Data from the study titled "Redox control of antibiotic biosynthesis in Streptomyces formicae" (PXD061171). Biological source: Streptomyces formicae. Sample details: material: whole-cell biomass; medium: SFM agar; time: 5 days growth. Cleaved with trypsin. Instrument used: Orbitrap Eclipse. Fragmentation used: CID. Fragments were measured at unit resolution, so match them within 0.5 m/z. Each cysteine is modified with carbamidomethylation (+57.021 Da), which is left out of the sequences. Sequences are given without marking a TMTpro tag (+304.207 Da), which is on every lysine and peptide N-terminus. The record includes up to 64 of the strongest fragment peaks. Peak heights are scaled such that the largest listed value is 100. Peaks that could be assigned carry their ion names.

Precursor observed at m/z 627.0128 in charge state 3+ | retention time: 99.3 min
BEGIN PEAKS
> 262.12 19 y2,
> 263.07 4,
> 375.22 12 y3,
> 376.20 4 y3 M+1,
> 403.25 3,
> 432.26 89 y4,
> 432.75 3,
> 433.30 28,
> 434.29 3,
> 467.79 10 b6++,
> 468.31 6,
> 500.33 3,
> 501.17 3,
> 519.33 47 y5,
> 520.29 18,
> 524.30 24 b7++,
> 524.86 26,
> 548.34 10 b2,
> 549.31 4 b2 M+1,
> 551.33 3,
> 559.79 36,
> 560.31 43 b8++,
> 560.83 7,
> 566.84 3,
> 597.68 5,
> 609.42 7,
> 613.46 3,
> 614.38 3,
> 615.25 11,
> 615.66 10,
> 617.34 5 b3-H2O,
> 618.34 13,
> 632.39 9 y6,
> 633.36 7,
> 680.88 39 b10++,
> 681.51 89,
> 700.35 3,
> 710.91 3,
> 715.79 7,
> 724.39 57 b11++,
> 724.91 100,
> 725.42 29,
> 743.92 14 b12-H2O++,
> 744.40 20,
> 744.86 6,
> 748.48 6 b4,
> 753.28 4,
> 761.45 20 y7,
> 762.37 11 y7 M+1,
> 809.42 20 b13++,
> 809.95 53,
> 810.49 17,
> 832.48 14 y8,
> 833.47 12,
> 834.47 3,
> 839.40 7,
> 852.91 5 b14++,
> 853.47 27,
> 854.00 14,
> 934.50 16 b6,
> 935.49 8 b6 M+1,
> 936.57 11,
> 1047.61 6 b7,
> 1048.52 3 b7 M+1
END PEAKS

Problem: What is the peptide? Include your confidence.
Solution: GWSLGELAELSGISR - 0.99

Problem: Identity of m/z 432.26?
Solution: m/z 432.26 = y4; the last 4 residues (GISR), charge 1+.

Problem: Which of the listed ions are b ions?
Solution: b2, b4, b6, b7, b8, b10, b11, b13 and b14.

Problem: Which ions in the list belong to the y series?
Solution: y2, y3, y4, y5, y6, y7 and y8.